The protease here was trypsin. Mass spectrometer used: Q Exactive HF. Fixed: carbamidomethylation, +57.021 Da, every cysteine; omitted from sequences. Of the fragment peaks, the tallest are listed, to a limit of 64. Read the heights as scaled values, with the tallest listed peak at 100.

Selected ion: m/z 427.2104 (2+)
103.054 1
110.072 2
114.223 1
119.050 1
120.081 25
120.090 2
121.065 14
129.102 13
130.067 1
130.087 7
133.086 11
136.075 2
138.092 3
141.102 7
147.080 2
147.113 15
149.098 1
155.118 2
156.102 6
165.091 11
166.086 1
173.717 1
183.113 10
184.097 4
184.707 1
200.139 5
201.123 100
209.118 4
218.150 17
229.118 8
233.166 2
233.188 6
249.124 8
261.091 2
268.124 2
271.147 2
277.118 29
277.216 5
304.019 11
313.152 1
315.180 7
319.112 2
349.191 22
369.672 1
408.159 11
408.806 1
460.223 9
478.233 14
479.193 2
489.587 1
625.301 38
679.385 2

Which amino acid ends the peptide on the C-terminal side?
K (lysine).

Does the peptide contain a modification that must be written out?
No, none to report.

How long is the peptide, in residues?
Residue count: 7.

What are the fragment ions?
147.113 = y1; 218.150 = y2; 349.191 = y3; 478.233 = y4; 625.301 = y5; 313.152 = y5++; 229.118 = b2; 129.102 = y1-H2O; 130.087 = y1-NH3; 200.139 = y2-H2O; 460.223 = y4-H2O; 201.123 = a2; 249.124 = internal-FE-CO; 261.091 = internal-EM; 277.118 = internal-FE; 408.159 = internal-FEM; 479.193 = internal-FEMA; 120.081 = imm(F)

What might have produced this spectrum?
DLFEMAK
Certainty: 99%
Other contenders: n/a

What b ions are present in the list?
b2.

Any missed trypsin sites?
No site was missed.

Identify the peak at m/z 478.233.
The peak at m/z 478.233 belongs to y4, i.e. the last 4 residues (EMAK), charge 1+.